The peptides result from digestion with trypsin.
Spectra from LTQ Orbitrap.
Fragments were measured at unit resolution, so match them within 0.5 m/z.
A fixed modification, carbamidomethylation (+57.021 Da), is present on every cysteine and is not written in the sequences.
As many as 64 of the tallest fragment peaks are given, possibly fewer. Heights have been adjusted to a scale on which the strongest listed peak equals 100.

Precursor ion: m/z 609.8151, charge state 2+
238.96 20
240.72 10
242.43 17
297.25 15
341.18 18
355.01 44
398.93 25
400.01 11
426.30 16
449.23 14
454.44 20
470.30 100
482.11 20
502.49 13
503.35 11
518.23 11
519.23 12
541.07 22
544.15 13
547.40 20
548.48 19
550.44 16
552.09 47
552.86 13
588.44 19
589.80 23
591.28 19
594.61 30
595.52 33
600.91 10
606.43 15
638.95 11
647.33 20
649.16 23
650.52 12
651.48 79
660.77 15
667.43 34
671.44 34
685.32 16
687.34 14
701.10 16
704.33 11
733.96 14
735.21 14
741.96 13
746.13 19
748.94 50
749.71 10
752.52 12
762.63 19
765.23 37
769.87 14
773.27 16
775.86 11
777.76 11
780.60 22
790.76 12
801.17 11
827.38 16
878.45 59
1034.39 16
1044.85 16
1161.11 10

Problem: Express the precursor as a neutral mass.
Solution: 1217.616 Da, obtained as 2 × (m/z − 1.00728).

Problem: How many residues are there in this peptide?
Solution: 12 residues long.

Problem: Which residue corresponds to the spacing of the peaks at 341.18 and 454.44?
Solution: Peak-to-peak difference 113.26; matches leucine or isoleucine (L/I), residue mass 113.08.

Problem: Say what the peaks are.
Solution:
470.30  y4
651.48  b8-H3PO4
878.45  y8
355.01  y6++
765.23  y7
667.43  y7-H3PO4
454.44  b5
341.18  b4
426.30  a5
600.91  precursor-H2O++

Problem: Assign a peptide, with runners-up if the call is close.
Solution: GLAVLGS[Phospho]APPTR 0.99

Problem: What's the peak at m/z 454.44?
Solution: The ion at m/z 454.44 is b5, corresponding to the first 5 residues (GLAVL), charge 1+.